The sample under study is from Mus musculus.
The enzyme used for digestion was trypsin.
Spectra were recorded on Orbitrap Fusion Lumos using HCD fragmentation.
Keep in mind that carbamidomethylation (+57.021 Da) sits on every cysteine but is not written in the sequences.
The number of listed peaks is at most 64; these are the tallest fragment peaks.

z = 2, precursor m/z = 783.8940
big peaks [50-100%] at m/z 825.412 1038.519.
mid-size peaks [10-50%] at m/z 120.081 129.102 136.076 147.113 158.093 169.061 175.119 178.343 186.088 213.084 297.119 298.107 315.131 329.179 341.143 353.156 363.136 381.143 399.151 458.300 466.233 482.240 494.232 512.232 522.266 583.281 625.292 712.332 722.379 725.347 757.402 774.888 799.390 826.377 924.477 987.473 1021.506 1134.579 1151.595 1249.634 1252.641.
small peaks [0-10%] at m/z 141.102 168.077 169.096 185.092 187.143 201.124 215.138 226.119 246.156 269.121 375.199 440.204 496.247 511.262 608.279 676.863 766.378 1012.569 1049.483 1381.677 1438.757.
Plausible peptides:
1) QGETLNVLETGYSR, probability 99%
Chemical formula: C66H107N19O25 | Calculated monoisotopic mass: 1565.7686 Da | Share of listed intensity explained: 61% | Backbone bonds with an ion: 10 of 13 | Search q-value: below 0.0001 | Order not fixed by the main ion series: Q1-G2, G11-S13
Fragment matches: imm Y = 136.076; a_2 = 158.093; b_2-H2O = 168.077; b_2-NH3 = 169.061; y_1 = 175.119; b_2 = 186.088; internal TL-CO = 187.143; internal TL = 215.138; b_3-H2O = 297.119; b_3-NH3 = 298.107; b_3 = 315.131; internal TLN = 329.179; b_4-NH3 = 399.151; y_4 = 482.240; b_5-NH3 = 512.232; y_5 = 583.281; b_6-H2O = 625.292; y_6 = 712.332; b_7-NH3 = 725.347; precursor-H2O++ = 774.888; y_7 = 825.412; y_8 = 924.477; y_9-NH3 = 1021.506; y_9 = 1038.519; y_10-NH3 = 1134.579; y_10 = 1151.595; y_11 = 1252.641; y_12 = 1381.677